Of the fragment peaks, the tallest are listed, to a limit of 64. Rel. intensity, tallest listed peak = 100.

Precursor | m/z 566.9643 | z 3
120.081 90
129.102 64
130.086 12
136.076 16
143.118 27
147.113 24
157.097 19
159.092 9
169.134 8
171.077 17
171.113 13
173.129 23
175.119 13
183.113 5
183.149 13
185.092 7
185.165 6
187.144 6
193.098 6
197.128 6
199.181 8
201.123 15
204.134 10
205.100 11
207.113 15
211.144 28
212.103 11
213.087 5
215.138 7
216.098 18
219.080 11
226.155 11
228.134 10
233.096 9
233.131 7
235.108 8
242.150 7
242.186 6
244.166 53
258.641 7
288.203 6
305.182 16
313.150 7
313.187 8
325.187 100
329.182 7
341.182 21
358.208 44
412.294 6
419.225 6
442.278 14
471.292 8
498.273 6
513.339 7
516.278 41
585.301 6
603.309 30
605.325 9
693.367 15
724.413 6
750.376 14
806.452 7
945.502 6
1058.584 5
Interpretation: GLKLTFDSSFSPNTGK
Certainty: 99%
Modifications: none; Chemical formula: C76H119N19O25; Source protein: Non-selective voltage-gated ion channel VDAC1 (VDAC1, P21796); Neutral mass: 1697.871 Da; Order taken from the database: G1-L2, K3-L4, F6-S9
Marked peaks: 120.08 F immonium, 129.10 y1-H2O, 130.09 y1-NH3, 143.12 a2, 147.11 y1, 171.11 b2, 204.13 y2, 258.64 y5^2+, 305.18 y3, 313.15 internal PNT, 412.29 b4, 419.23 y4, 513.34 b5, 516.28 y5, 585.30 y6-H2O, 603.31 y6, 750.38 y7

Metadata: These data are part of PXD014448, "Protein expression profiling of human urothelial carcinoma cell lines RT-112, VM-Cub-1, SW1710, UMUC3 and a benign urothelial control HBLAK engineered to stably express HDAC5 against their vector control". The sample was sourced from Homo sapiens. Conditions of this sample: strain: RT-112; material: cultured cells; genotype: empty vector control; health: urothelial carcinoma; medium: DMEM GlutaMAX with 10% fetal calf serum. Proteolytic enzyme: trypsin. The measurements used Q Exactive as the mass spectrometer and HCD for fragmentation.